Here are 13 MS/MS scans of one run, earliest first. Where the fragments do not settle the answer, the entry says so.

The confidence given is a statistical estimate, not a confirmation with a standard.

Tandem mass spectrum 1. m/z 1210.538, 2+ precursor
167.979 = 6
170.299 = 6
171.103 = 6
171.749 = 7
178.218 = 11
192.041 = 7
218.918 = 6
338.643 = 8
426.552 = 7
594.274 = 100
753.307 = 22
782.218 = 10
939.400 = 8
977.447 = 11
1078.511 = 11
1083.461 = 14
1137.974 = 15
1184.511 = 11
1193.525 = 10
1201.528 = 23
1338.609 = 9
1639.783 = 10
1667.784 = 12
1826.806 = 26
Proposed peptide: RGHQDPSQATGTTGSSVSC(cam)TEEK (90%)
Chemical formula: C94H154N32O41S
Theoretical neutral mass: 2419.0670 Da
Explained intensity: 70%
Assigned peaks: {"753.307": "y6", "939.400": "y8", "1083.461": "y10", "1184.511": "y11", "1826.806": "y18", "594.274": "b5", "977.447": "b9", "1078.511": "b10", "1667.784": "b17", "1639.783": "a17", "1201.528": "precursor-H2O^2+"}

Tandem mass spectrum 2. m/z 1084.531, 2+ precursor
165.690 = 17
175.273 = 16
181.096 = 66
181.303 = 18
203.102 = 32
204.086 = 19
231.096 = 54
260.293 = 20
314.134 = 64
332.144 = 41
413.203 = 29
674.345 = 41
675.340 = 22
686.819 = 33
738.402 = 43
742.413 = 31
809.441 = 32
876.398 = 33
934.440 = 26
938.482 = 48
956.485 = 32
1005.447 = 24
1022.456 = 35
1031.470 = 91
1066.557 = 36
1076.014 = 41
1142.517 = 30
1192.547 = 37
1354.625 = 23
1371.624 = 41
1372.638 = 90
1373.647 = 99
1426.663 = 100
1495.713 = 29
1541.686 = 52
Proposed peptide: KKEIQN(deam)GNLHESDSESVPR (85%)
Chemical formula: C89H146N28O35
Theoretical neutral mass: 2167.0505 Da
Explained intensity: 26%
Assigned peaks: {"674.345": "y6", "876.398": "y8", "1005.447": "y9", "1142.517": "y10", "1426.663": "y13", "1541.686": "y14", "742.413": "b6", "1076.014": "precursor-NH3^2+", "413.203": "internal ESVP"}

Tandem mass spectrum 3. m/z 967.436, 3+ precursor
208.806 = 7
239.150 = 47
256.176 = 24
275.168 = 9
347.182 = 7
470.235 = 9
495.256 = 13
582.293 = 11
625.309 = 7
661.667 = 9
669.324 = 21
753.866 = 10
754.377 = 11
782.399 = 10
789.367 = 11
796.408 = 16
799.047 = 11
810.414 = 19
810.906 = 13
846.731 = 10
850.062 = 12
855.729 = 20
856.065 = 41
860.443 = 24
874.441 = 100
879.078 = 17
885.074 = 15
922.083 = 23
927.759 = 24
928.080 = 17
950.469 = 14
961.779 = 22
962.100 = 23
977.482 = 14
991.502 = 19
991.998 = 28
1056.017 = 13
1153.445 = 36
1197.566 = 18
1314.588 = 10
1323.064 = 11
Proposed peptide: VRPPQEEQEREQLQPHEN(-nh3)GEGNSET (30%); else VRPPQEEQEREQLQPHENGEGN(-nh3)SET (5%)
Assigned peaks (top candidate): {"1153.445": "y11", "1323.064": "y23^2+", "256.176": "b2", "625.309": "b10^2+", "753.866": "b12^2+", "810.414": "b13^2+", "874.441": "b14^2+", "991.502": "b16^2+", "1056.017": "b17^2+", "1197.566": "b20^2+", "239.150": "b2-NH3", "961.779": "precursor-NH3^3+", "991.998": "b16^2+ M+1"}

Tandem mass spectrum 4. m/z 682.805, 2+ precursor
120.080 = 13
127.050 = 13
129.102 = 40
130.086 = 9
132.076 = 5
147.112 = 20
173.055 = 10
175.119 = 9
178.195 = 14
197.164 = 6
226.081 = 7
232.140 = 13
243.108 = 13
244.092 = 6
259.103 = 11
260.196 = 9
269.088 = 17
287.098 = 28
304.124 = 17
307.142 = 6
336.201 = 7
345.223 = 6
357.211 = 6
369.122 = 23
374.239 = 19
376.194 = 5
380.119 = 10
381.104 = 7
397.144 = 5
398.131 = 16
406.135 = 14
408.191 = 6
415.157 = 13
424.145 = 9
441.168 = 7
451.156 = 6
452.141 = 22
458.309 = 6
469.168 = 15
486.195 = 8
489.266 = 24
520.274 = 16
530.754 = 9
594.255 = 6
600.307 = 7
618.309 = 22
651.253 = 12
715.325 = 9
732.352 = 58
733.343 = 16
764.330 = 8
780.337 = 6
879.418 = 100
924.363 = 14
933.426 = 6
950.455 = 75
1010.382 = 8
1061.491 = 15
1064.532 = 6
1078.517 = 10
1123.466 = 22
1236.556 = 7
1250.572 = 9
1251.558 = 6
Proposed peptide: N(deam)GNQAFNEDNLK (95%)
Chemical formula: C56H85N17O23
Theoretical neutral mass: 1363.6004 Da
Explained intensity: 63%
Assigned peaks: {"147.112": "y1", "260.196": "y2", "374.239": "y3", "489.266": "y4", "618.309": "y5", "732.352": "y6", "879.418": "y7", "950.455": "y8", "1078.517": "y9", "173.055": "b2", "287.098": "b3", "415.157": "b4", "486.195": "b5", "129.102": "y1-H2O", "130.086": "y1-NH3", "357.211": "y3-NH3", "715.325": "y6-NH3", "933.426": "y8-NH3", "1061.491": "y9-NH3", "530.754": "y9-H2O^2+", "269.088": "b3-H2O", "397.144": "b4-H2O", "398.131": "b4-NH3", "469.168": "b5-NH3", "259.103": "a3", "226.081": "internal NE-H2O", "243.108": "internal NQ", "244.092": "internal NE", "120.080": "imm. F"}

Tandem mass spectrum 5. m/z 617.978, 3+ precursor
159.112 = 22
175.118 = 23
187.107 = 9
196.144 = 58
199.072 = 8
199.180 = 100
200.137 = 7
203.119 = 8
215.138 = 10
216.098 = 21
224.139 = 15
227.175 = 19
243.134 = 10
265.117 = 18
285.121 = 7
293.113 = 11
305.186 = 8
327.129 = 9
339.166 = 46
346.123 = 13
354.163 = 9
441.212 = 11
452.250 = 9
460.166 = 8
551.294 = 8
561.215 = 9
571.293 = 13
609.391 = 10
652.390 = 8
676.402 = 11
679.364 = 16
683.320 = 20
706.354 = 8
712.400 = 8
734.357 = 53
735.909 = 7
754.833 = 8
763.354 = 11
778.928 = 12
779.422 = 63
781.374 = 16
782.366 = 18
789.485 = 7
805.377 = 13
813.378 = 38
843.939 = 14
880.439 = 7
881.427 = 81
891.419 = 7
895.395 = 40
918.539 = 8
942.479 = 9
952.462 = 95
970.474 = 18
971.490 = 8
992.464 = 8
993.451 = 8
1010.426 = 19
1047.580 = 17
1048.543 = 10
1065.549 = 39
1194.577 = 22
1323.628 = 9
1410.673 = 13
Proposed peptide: LITNSEEIAFYNGN(-nh3)KR (40%); else LITNSEEIAFYN(-nh3)GNKR (35%)
Assigned peaks (top candidate): {"175.118": "y1", "571.293": "y5", "734.357": "y6", "881.427": "y7", "441.212": "y7^2+", "952.462": "y8", "1065.549": "y9", "1194.577": "y10", "1323.628": "y11", "1410.673": "y12", "813.378": "y14^2+", "227.175": "b2", "971.490": "b9", "199.180": "a2", "215.138": "internal IT", "216.098": "internal TN", "243.134": "internal EI", "346.123": "internal SEE", "460.166": "internal NSEE"}

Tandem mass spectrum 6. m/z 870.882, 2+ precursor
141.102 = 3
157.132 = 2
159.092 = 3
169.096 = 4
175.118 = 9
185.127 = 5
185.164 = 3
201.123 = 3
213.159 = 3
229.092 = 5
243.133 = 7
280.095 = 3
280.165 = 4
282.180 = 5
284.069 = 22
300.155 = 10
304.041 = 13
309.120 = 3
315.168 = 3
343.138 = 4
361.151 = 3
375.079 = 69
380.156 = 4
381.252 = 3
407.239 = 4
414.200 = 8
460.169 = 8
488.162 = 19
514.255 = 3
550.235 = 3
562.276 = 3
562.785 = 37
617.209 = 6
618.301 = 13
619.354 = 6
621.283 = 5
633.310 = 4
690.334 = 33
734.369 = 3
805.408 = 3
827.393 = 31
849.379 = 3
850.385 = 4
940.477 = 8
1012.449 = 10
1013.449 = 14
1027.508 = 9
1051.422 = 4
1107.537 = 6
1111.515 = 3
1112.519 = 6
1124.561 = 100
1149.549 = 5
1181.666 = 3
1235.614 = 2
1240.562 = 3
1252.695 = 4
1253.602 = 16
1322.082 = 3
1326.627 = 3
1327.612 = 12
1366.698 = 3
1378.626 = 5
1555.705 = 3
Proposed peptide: C(pyrocam)C(cam)ALEPSLHGAC(cam)NIR (90%)
Theoretical neutral mass: 1739.7542 Da
Explained intensity: 69%
Assigned peaks: {"175.118": "y1", "562.276": "y4", "633.310": "y5", "690.334": "y6", "827.393": "y7", "414.200": "y7^2+", "940.477": "y8", "1027.508": "y9", "514.255": "y9^2+", "1124.561": "y10", "562.785": "y10^2+", "1253.602": "y11", "1366.698": "y12", "304.041": "b2", "375.079": "b3", "488.162": "b4", "617.209": "b5", "1051.422": "b9", "1107.537": "y10-NH3", "618.301": "y11-H2O^2+", "460.169": "a4", "157.132": "internal AL-CO", "185.127": "internal AL", "201.123": "internal SL", "243.133": "internal LE"}

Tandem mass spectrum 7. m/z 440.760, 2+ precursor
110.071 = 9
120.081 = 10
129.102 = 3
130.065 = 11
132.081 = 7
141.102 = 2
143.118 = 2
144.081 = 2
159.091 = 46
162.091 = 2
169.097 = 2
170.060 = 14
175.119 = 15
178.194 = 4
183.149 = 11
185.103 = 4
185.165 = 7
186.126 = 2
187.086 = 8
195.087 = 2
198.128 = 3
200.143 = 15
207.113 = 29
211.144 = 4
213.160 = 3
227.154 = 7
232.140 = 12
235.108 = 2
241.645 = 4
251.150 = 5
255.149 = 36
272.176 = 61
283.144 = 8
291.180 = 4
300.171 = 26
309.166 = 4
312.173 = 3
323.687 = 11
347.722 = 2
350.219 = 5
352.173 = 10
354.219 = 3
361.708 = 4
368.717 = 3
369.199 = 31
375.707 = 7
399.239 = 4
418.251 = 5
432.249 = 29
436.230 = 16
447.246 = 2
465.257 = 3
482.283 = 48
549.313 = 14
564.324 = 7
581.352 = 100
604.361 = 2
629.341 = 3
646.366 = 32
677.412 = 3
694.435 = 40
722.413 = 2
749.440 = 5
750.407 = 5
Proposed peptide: WLVIHGR (99%)
Chemical formula: C42H65N13O8
Theoretical neutral mass: 879.5079 Da
Explained intensity: 60%
Assigned peaks: {"175.119": "y1", "232.140": "y2", "369.199": "y3", "482.283": "y4", "241.645": "y4^2+", "581.352": "y5", "291.180": "y5^2+", "694.435": "y6", "347.722": "y6^2+", "300.171": "b2", "399.239": "b3", "352.173": "y3-NH3", "465.257": "y4-NH3", "564.324": "y5-NH3", "677.412": "y6-NH3", "272.176": "a2", "432.249": "precursor-NH3^2+", "185.165": "internal LV-CO", "195.087": "internal HG", "213.160": "internal LV", "251.150": "internal IH", "350.219": "internal VIH", "110.071": "imm. H", "159.091": "imm. W"}

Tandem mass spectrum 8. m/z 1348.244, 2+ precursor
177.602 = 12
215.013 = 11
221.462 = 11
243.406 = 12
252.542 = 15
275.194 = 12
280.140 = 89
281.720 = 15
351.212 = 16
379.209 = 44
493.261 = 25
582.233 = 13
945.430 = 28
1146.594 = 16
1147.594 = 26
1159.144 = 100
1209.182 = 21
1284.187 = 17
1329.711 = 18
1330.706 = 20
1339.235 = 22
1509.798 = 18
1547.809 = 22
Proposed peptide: AAHVPTLQVLRPGLVVVHAEDGTTSK (60%)
Assigned peaks: {"493.261": "y5", "945.430": "y9", "1509.798": "y15", "1159.144": "y22^2+", "280.140": "b3", "379.209": "b4", "351.212": "a4", "1339.235": "precursor-H2O^2+"}

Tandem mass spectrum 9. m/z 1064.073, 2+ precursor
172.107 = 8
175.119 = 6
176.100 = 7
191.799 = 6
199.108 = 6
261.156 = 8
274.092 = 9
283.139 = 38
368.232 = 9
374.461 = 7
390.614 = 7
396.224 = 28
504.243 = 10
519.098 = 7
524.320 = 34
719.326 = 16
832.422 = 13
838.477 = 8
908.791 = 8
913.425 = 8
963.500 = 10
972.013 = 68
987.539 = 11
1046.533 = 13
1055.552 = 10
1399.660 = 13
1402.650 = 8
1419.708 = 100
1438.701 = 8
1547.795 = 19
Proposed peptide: ALPGQLKPFETLLSQN(deam)QGGK (60%); else ALPGQLKPFETLLSQNQ(deam)GGK (25%)
Assigned peaks (top candidate): {"261.156": "y3", "504.243": "y5", "719.326": "y7", "832.422": "y8", "1046.533": "y10", "1419.708": "y13", "1547.795": "y14", "972.013": "y18^2+", "963.500": "y18-NH3^2+", "1055.552": "precursor-NH3^2+", "283.139": "internal PGQ", "396.224": "internal LPGQ", "524.320": "internal PGQLK"}

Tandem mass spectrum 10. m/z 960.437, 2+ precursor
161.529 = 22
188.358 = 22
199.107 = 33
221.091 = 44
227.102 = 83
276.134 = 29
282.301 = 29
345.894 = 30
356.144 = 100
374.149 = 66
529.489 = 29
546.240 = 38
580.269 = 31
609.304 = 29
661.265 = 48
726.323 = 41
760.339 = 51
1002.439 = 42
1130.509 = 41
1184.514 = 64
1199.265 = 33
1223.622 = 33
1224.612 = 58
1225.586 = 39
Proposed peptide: YGTPEELQELVDTAHSM (90%)
Chemical formula: C82H126N20O31S
Theoretical neutral mass: 1918.8619 Da
Explained intensity: 57%
Assigned peaks: {"374.149": "y3", "546.240": "y5", "661.265": "y6", "760.339": "y7", "1002.439": "y9", "1130.509": "y10", "221.091": "b2", "356.144": "y3-H2O", "1225.586": "y11-H2O", "199.107": "internal TP", "227.102": "internal PE"}

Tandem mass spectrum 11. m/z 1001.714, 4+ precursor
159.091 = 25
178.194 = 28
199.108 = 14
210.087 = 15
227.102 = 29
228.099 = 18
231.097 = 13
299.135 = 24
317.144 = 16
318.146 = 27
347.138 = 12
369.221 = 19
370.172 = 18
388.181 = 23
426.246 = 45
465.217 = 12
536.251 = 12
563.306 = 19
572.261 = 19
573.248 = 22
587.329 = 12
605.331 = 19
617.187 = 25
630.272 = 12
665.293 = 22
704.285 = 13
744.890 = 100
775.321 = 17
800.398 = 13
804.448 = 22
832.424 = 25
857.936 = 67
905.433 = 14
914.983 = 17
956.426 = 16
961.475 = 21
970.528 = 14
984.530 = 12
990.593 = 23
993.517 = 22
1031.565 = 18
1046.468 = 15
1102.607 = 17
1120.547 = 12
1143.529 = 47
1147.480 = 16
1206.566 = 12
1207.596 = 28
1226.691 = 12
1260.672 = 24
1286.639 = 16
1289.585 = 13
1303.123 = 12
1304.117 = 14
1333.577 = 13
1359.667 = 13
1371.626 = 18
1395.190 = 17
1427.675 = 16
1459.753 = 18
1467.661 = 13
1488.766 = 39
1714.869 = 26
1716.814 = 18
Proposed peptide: ASSAAPGYFAEYALGN(deam)DLHQDGGLLLNNPSALAMHEC(cam)K (55%); else ASSAAPGYFAEYALGNDLHQ(deam)DGGLLLNNPSALAMHEC(cam)K (10%); else ASSAAPGYFAEYALGNDLHQDGGLLLNN(deam)PSALAMHEC(cam)K (5%)
Assigned peaks (top candidate): {"573.248": "y4", "704.285": "y5", "775.321": "y6", "1046.468": "y9", "1143.529": "y10", "572.261": "y10^2+", "1371.626": "y12", "1303.123": "y24^2+", "1359.667": "y25^2+", "1395.190": "y26^2+", "317.144": "b4", "388.181": "b5", "210.087": "y3-NH3^2+", "1467.661": "y13-NH3", "961.475": "y18-H2O^2+", "228.099": "b3-H2O", "299.135": "b4-H2O", "370.172": "b5-H2O", "318.146": "internal PGY", "536.251": "internal PGYFA", "665.293": "internal PGYFAE"}

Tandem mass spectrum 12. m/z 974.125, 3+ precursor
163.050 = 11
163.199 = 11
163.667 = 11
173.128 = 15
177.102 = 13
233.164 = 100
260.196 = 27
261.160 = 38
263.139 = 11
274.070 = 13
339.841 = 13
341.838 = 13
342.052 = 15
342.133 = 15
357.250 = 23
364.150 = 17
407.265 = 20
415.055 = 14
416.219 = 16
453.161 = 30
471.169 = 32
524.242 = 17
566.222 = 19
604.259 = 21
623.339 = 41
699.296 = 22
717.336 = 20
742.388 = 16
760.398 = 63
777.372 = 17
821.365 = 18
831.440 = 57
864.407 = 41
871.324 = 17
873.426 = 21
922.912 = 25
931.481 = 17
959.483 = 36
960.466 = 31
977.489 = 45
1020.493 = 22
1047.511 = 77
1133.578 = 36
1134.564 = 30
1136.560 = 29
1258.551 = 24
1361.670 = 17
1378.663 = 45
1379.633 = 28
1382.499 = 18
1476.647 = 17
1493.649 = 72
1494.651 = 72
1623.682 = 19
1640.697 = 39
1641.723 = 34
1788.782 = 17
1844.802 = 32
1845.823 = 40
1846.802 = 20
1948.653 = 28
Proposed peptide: FISDKDASIVGFFD(-h2o)DSFSEAHSEFLK (40%); else FISDKDASIVGFFDD(-h2o)SFSEAHSEFLK (40%); else FISDKDASIVGFFDDS(-h2o)FSEAHSEFLK (10%)
Assigned peaks (top candidate): {"260.196": "y2", "407.265": "y3", "623.339": "y5", "760.398": "y6", "831.440": "y7", "416.219": "y7^2+", "960.466": "y8", "1047.511": "y9", "1493.649": "y13", "1640.697": "y14", "1844.802": "y16", "922.912": "y16^2+", "261.160": "b2", "777.372": "b7", "864.407": "b8", "977.489": "b9", "1133.578": "b11", "742.388": "y6-H2O", "1476.647": "y13-NH3", "1623.682": "y14-NH3", "959.483": "b9-H2O", "233.164": "a2", "364.150": "internal FSE", "1494.651": "y13 M+1"}

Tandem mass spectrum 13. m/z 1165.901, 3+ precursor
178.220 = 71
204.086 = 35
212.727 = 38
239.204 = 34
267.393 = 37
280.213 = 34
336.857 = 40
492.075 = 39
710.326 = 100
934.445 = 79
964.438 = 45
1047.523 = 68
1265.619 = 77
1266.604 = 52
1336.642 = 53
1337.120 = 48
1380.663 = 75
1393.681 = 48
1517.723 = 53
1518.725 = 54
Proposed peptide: LC(cam)DLHAIHGILTNSGDFLHDAFLSGAQVDMAR via the M+1 peak (60%)
Assigned peaks: {"934.445": "y9", "1047.523": "y10", "1265.619": "y12", "1380.663": "y13", "1517.723": "y14", "1336.642": "y25^2+", "710.326": "b6", "1518.725": "y14 M+1"}

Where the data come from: The specimen is from Homo sapiens. Recorded for this sample: material: retinal pigment epithelium, organelle-enriched fraction; clinical group: early AMD (Minnesota Grading System stage 2). Digested with trypsin. Data were collected on Orbitrap Fusion Lumos.